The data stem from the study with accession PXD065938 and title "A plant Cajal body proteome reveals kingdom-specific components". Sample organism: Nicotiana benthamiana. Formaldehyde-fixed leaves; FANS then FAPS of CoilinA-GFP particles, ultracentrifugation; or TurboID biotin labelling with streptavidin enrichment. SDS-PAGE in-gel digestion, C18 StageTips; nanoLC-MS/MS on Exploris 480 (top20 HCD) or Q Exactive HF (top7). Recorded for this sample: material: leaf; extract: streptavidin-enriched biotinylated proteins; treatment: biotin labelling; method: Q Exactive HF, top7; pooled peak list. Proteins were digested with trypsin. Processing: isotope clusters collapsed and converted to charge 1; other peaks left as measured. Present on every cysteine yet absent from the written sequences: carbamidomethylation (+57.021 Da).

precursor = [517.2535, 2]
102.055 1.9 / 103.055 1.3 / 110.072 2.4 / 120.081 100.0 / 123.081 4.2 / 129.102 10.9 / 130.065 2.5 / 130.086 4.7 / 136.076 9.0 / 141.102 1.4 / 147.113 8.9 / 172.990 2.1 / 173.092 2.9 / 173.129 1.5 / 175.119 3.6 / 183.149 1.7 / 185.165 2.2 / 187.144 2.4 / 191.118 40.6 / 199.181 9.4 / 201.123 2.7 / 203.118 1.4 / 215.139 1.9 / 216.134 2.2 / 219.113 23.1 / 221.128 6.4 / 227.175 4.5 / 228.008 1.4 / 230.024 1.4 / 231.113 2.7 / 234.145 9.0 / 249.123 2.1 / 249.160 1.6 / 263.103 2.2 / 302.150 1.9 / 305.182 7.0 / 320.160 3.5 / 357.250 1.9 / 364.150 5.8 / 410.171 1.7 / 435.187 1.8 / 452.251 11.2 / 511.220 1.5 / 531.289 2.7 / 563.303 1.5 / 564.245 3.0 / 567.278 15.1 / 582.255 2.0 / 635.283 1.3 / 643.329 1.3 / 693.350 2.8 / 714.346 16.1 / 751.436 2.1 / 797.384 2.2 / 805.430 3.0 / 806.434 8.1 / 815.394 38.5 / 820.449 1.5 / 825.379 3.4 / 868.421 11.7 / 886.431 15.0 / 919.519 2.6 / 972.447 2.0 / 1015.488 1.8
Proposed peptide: FATFDFASK (0.99)
PTMs: none
Chemical formula: C50H68N10O14
Theoretical neutral mass: 1032.4916 Da
Precursor mass error: +0.8 ppm
Intensity explained: 79%
Backbone bonds with an ion: 8 of 8
Peak annotations: 120.081 imm. F | 129.102 y1-18 | 130.086 y1-17 | 147.113 y1 | 173.092 AT internal | 191.118 a2 | 216.134 y2-18 | 219.113 b2 | 221.128 TF-28 internal | 231.113 TF-18 internal | 234.145 y2 | 249.123 TF internal | 263.103 FD internal | 302.150 b3-18 | 305.182 y3 | 320.160 b3 | 364.150 TFD internal | 410.171 FDF internal | 435.187 ATFD internal | 452.251 y4 | 511.220 TFDF internal | 564.245 b5-18 | 567.278 y5 | 582.255 b5 | 714.346 y6 | 797.384 y7-18 | 815.394 y7 | 868.421 y8-18 | 886.431 y8